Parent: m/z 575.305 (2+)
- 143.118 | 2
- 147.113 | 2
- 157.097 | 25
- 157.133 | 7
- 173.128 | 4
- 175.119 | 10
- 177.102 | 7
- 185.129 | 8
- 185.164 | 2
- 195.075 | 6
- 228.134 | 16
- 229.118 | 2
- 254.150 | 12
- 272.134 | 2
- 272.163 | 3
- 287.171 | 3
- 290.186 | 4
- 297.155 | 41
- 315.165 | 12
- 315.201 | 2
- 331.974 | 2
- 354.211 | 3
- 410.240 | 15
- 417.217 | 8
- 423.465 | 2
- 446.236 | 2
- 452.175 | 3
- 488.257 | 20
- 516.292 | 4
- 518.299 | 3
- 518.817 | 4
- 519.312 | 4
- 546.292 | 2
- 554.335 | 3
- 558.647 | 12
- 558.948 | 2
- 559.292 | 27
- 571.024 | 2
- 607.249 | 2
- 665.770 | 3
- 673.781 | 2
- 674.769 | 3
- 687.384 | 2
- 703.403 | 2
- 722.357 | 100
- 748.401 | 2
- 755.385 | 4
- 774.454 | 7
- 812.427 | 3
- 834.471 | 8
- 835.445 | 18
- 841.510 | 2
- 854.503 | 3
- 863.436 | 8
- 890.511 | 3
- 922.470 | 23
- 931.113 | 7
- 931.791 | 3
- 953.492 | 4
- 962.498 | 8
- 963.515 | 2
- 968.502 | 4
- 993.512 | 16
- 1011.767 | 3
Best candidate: (carb)-LASIYAAQNR
Estimated probability: 99%
Bond coverage: 8 of 9
Annotation:
157.10  b1
175.12  y1
228.13  b2
272.13  y2-17
287.17  a3
297.16  b3-18
315.17  b3
410.24  b4-18
417.22  y3
488.26  y4
559.29  y5
722.36  y6
835.45  y7
922.47  y8
993.51  y9

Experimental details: The sample was prepared from Homo sapiens. Sample details: strain: NB4; material: cells; medium: RPMI-1640; method: label-free nanoLC-MS/MS, Q Exactive, Top10 HCD. The digest was prepared with trypsin. Fragmentation technique: HCD.